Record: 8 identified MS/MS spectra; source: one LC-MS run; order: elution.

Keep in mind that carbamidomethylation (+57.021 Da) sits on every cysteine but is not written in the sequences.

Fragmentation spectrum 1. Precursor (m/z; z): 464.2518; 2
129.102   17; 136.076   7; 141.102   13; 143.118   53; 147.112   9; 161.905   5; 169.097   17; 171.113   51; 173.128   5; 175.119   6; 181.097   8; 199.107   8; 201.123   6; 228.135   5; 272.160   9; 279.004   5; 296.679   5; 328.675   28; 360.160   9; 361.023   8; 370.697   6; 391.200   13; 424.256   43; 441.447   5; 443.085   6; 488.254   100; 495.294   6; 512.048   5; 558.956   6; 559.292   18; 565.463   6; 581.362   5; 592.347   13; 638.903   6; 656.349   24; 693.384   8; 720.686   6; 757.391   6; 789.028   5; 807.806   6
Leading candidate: AVTPAPPM[Oxidation]K, 99%
Mods: oxidation on M8 | Precursor mass error: -0.5 ppm | From protein: NADH dehydrogenase [ubiquinone] 1 alpha subcomplex subunit 7 (Ndufa7, Q9Z1P6) | Position in protein: 94-102 | Protein's organism: Mus musculus
Explained peaks:
| m/z | ion |
|---|---|
| 129.10 | y1-H2O |
| 141.10 | PA-CO internal |
| 143.12 | a2 |
| 147.11 | y1 |
| 169.10 | PA internal |
| 171.11 | b2 |
| 173.13 | VT-CO internal |
| 181.10 | TP-H2O internal |
| 199.11 | TP internal |
| 201.12 | VT internal |
| 272.16 | b3 |
| 296.68 | y6-CH4SO 2+ |
| 328.68 | y6 2+ |
| 391.20 | y3 |
| 424.26 | y4-CH4SO |
| 488.25 | y4 |
| 495.29 | y5-CH4SO |
| 559.29 | y5 |
| 592.35 | y6-CH4SO |
| 656.35 | y6 |
| 757.39 | y7 |

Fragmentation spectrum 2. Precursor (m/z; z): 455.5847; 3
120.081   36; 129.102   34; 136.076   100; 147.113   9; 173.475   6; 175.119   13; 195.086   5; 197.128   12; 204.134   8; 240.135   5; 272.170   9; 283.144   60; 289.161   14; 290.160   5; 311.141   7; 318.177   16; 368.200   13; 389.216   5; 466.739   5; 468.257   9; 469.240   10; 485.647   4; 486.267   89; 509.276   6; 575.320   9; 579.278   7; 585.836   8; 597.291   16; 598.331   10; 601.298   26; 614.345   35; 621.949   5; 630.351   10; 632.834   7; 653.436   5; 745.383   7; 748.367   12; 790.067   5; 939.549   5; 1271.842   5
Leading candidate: HGVGRIDIVENR, 99%
Mods: none | Precursor mass error: +0.2 ppm | From protein: Argininosuccinate synthase (Ass1, P16460) | Position in protein: 261-272 | Protein's organism: Mus musculus
Explained peaks:
| m/z | ion |
|---|---|
| 175.12 | y1 |
| 195.09 | b2 |
| 289.16 | y2 |
| 368.20 | b7 2+ |
| 585.84 | y10 2+ |
| 614.35 | y11 2+ |
| 630.35 | y5 |
| 745.38 | y6 |

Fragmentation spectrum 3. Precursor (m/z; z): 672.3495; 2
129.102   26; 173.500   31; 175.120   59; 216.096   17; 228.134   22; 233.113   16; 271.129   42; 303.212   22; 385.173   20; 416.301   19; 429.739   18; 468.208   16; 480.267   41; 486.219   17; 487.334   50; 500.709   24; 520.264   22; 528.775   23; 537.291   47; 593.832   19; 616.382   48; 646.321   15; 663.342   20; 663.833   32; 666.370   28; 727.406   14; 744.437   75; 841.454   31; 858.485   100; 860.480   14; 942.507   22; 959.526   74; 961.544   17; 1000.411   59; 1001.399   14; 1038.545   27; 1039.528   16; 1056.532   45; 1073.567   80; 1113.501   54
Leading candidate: ANDDIAQEIAKR, 90%
Mods: none | Precursor mass error: +0.3 ppm | From protein: Protein O-glucosyltransferase 1 (Poglut1, Q8BYB9) | Position in protein: 330-341 | Protein's organism: Mus musculus
Explained peaks:
| m/z | ion |
|---|---|
| 175.12 | y1 |
| 303.21 | y2 |
| 487.33 | y4 |
| 616.38 | y5 |
| 663.34 | precursor-H2O 2+ |
| 663.83 | precursor-NH3 2+ |
| 727.41 | y6-NH3 |
| 744.44 | y6 |

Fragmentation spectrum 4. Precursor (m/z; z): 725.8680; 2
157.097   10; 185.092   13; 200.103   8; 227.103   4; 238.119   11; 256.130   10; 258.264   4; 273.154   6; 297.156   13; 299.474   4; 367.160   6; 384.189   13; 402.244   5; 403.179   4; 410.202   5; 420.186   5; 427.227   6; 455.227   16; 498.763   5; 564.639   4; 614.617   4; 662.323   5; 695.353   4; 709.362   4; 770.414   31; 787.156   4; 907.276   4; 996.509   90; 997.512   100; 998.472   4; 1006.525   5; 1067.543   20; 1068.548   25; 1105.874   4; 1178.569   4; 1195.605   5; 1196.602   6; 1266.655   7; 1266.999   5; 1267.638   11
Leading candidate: SPAQAPEPAAEGLGR, 90%
Mods: none | Precursor mass error: +0.2 ppm | From protein: Apical junction component 1 homolog (Ajm1, A2AJA9) | Position in protein: 593-607 | Protein's organism: Mus musculus
Explained peaks:
| m/z | ion |
|---|---|
| 157.10 | a2 |
| 185.09 | b2 |
| 200.10 | AQ internal |
| 227.10 | PE internal |
| 238.12 | b3-H2O |
| 256.13 | b3 |
| 297.16 | PAQ internal |
| 367.16 | b4-NH3 |
| 384.19 | b4 |
| 402.24 | y4 |
| 427.23 | a5 |
| 455.23 | b5 |
| 498.76 | y10 2+ |
| 770.41 | y8 |
| 996.51 | y10 |
| 997.51 | y10 isotope |
| 1067.54 | y11 |
| 1068.55 | y11 isotope |
| 1178.57 | y12-NH3 |
| 1195.61 | y12 |
| 1196.60 | y12 isotope |
| 1266.66 | y13 |

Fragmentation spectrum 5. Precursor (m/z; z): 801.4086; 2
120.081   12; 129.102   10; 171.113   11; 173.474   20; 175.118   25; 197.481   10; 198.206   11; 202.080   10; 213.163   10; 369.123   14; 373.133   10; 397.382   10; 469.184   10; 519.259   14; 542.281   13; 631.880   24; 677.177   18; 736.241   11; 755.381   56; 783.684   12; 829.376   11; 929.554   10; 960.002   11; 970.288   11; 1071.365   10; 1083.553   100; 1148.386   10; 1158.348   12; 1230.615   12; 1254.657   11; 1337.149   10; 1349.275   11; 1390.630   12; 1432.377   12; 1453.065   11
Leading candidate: VASNFPVDLSHYPR, 90%
Mods: none | Precursor mass error: +1.8 ppm | From protein: Apolipoprotein B-100 (Apob, E9Q414) | Position in protein: 1189-1202 | Protein's organism: Mus musculus
Explained peaks:
| m/z | ion |
|---|---|
| 120.08 | imm. F |
| 171.11 | b2 |
| 175.12 | y1 |
| 202.08 | SN internal |
| 519.26 | b5 |
| 542.28 | y9 2+ |
| 755.38 | y6-NH3 |
| 1083.55 | y9 |
| 1230.62 | y10 |

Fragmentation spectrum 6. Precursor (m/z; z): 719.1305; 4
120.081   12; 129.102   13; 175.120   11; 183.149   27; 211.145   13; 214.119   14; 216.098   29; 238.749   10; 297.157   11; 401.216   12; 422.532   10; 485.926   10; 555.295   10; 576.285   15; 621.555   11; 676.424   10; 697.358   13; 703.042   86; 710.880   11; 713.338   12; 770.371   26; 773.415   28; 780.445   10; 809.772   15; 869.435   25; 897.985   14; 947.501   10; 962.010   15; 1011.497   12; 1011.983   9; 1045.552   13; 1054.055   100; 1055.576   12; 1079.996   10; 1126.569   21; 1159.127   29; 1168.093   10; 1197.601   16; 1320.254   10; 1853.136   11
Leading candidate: SQGGVQPIPSQGGKLEIAGTVVGHWAGSR, 90%
Mods: none | Precursor mass error: -0.5 ppm | From protein: Constitutive coactivator of PPAR-gamma-like protein 1 (FAM120A, Q6A0A9) | Position in protein: 931-959 | Protein's organism: Mus musculus
Explained peaks:
| m/z | ion |
|---|---|
| 175.12 | y1 |
| 183.15 | PI-CO internal |
| 211.15 | PI internal |
| 214.12 | GGV internal |
| 216.10 | b2 |
| 576.29 | y5 |
| 703.04 | y21 3+ |
| 713.34 | y6 |
| 770.37 | y7 |
| 773.42 | b16-H2O 2+ |
| 869.44 | y8 |
| 897.99 | y18 2+ |
| 962.01 | y19 2+ |
| 1045.55 | y21-NH3 2+ |
| 1054.06 | y21 2+ |
| 1126.57 | y11 |
| 1159.13 | y23 2+ |
| 1197.60 | y12 |

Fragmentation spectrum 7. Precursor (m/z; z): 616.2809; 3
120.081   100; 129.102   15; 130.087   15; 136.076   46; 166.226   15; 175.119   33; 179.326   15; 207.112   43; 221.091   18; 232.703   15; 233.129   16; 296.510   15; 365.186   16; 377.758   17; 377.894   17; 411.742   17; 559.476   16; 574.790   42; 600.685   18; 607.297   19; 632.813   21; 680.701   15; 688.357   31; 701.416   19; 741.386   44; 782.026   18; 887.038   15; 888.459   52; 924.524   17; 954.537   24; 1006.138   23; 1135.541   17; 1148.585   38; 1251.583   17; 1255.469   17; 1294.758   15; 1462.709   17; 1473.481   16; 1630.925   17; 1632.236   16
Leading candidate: [Acetyl]-SSFGYDPYFSTSYKR, 90%
Mods: acetylation on the N-terminus | Precursor mass error: -0.1 ppm | From protein: Neurofilament light polypeptide (Nefl, P08551) | Position in protein: 2-16 | Protein's organism: Mus musculus
Explained peaks:
| m/z | ion |
|---|---|
| 120.08 | imm. F |
| 136.08 | imm. Y |
| 175.12 | y1 |
| 574.79 | y9 2+ |
| 741.39 | y6 |
| 888.46 | y7 |
| 1148.59 | y9 |

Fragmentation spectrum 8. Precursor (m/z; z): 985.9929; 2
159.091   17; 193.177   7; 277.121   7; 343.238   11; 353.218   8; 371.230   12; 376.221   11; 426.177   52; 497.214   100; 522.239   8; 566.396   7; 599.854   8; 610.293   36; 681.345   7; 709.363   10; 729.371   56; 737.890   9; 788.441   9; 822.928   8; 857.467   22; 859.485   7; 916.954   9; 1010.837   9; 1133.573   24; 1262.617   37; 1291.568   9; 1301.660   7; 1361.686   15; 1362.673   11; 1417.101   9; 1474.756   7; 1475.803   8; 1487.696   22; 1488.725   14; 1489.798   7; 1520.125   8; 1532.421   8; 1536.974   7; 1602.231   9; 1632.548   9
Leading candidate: [Gln->pyro-Glu]-QQWALVEFEKPVTCPR, 90%
Mods: cyclisation to pyroglutamate on the N-terminus | Precursor mass error: -0.4 ppm | From protein: Selenocysteine-specific elongation factor (Eefsec, Q9JHW4) | Position in protein: 396-411 | Protein's organism: Mus musculus
Explained peaks:
| m/z | ion |
|---|---|
| 159.09 | imm. W |
| 426.18 | b3 |
| 497.21 | b4 |
| 610.29 | b5 |
| 681.35 | y11 2+ |
| 709.36 | b6 |
| 729.37 | y6 |
| 737.89 | y12 2+ |
| 857.47 | y7 |
| 1133.57 | y9 |
| 1262.62 | y10 |
| 1361.69 | y11 |
| 1474.76 | y12 |

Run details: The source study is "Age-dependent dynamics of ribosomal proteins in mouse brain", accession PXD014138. The sample is from Mus musculus. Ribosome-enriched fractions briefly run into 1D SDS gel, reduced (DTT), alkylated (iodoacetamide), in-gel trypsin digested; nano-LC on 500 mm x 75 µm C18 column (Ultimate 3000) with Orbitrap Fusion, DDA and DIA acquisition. Recorded for this sample: strain: CD-1 IGS. Enzyme used for proteolysis: trypsin. The instrument was Orbitrap Fusion.